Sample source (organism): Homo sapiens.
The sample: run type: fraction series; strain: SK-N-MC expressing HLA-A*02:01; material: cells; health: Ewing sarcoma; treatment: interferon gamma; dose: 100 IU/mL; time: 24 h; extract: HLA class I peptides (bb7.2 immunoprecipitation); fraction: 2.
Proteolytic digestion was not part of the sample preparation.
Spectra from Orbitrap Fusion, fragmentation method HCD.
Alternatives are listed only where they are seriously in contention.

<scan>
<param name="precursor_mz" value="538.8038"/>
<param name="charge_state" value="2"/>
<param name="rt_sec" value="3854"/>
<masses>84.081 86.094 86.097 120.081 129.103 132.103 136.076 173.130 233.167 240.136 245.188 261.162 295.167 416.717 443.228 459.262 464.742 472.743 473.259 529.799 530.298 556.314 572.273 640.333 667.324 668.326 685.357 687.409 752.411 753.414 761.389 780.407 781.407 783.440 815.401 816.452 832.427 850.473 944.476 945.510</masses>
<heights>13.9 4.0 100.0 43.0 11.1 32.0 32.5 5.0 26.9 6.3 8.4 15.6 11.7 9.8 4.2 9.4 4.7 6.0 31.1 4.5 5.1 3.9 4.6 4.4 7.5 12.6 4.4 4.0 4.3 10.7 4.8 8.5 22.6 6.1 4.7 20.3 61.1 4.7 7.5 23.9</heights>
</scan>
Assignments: 84.081 immonium K-NH3; 86.097 immonium L/I; 120.081 immonium F; 132.103 y1; 233.167 a2; 245.188 y2; 261.162 b2; 416.717 b7++; 443.228 int KENA; 464.742 b8-NH3++; 473.259 b8++; 529.799 prec-H2O++; 530.298 prec-NH3++; 687.409 y6; 761.389 b6; 815.401 b7-NH3; 816.452 y7; 832.427 b7; 945.510 b8
Match: FLEKENALL (confidence 98%)
PTMs: none
Elemental formula: C50H81N11O15
Theoretical neutral mass: 1075.5914 Da
Precursor error: +1.6 ppm
From protein: D site-binding protein (DBP, Q10586)
Residues: 289-297
Measured neutral mass: 1075.593 Da